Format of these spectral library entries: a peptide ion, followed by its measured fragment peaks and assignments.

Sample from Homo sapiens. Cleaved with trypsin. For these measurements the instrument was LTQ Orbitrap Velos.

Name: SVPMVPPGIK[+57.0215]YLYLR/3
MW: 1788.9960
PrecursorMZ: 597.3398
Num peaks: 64
126.054 2
129.101 3
136.075 9 imm(Y)
141.101 8
143.117 6
153.102 56
155.081 10 internal-PG
159.101 2
159.113 46 a2
169.097 14 b2-18
169.133 3 internal-VP-28
173.128 6
175.119 21 y1
186.124 11
187.107 6 b2
195.112 6 internal-PP
197.128 6 internal-VP
201.106 68 internal-PM-28
203.101 2
203.120 7 internal-MV-28
229.100 74 internal-PM
231.114 2 internal-MV
235.108 3
240.170 2
249.160 3 internal-YL-28
252.134 9 internal-PPG
263.101 2
268.164 3 internal-PGI
271.176 6 y2-17
277.154 5 internal-YL
288.203 3 y2
328.169 9 internal-VPM
332.161 2
337.223 9
365.218 10 internal-PPGI
378.131 2
412.319 2
434.241 3 y3-17
451.266 11 y3
453.281 3 internal-PGIK[+57.0215]
456.769 11 y6(2+)
513.318 2
541.822 8 y8(2+)
550.332 7 internal-PPGIK[+57.0215]
564.352 15 y4
565.348 3
567.361 3
567.838 9
568.350 3
590.347 83 y9(2+)
595.332 6
616.351 3
638.874 100 y10(2+)
713.398 3 internal-PPGIK[+57.0215]Y
727.412 40 y5
826.482 3
892.485 3
912.527 25 y6
1025.611 7 y7
1082.634 20 y8
1179.690 49 y9
1181.715 10
1276.738 23 y10
1280.109 2
Chance of being right: 0.90

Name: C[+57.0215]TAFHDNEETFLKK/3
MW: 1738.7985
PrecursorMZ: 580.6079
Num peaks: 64
120.081 52 imm(F)
125.071 7
129.102 100 y1-18
130.086 18 y1-17
133.043 20 a1
143.081 6
144.011 2
147.113 19 y1
153.066 3
161.038 7
171.076 11
171.149 3
172.042 8
175.119 6
189.069 22
191.118 5
199.053 5
213.087 5
216.080 3
217.064 7
221.128 11 internal-TF-28
234.091 21 a2
242.186 14 internal-LK
244.075 8 b2-18
249.123 9 internal-TF
253.093 18 internal-HD
257.140 7 internal-FH-28
257.196 9 y2-18
262.086 8 b2
268.108 3
275.208 27 y2
285.135 12 internal-FH
315.112 10 b3-18
333.123 7 b3
338.163 5
356.172 7 internal-AFH
360.158 3
367.137 7 internal-HDN
388.292 11 y3
400.160 8 internal-FHD
471.198 7 internal-AFHD
496.180 6 internal-HDNE
535.360 10 y4
548.749 4
572.243 3
625.225 5
629.333 9
630.818 7 y10(2+)
636.407 9 y5
704.348 4 y11(2+)
708.259 4
714.284 3
715.266 6
801.294 3
815.334 2
829.297 3 b7-17
846.324 3 b7
855.333 2
873.344 5
926.371 4
944.381 6
958.348 5
1123.559 9 y9
1187.447 2 b10-18
Chance of being right: 0.99

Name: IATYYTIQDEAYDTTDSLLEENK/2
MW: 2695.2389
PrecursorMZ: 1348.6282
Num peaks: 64
185.128 56 b2
187.143 12 internal-TI-28
215.138 17 internal-TI
226.118 27
237.123 83 internal-TY-28
242.149 12 internal-IQ
243.132 14 internal-LE
244.128 13 y2-17
247.107 47 internal-TY-18
261.155 62 y2
265.118 92 internal-TY
268.165 85 b3-18
286.176 53 b3
299.138 45 internal-YY-28
303.170 13
316.114 10 internal-DEA
318.145 66 internal-ATY-18
327.133 44 internal-YY
336.156 14 internal-ATY
355.163 10
360.191 34
372.186 76 y3-18
373.133 15 internal-QDE
383.160 10
390.196 44 y3
403.233 28
404.218 29
410.168 62 internal-TYY-18
421.241 11
428.183 32 internal-TYY
431.227 30 b4-18
464.290 10
471.220 13
481.199 11
486.213 10
501.225 49 y4-18
511.220 47
514.266 36
519.243 66 y4
532.277 14
562.211 12
564.247 17
582.256 42
584.311 11
606.293 13
613.317 12
627.346 13
632.325 100 y5
640.300 10
677.330 29
695.347 51 b6-18
728.350 11
745.409 36 y6
832.439 87 y7
916.456 12
947.463 35 y8
1013.495 14
1048.508 15 y9
1149.563 38 y10
1264.587 44 y11
1427.656 31 y12
1498.703 28 y13
1742.766 15 y15
1853.791 43 y16-17
Chance of being right: 0.99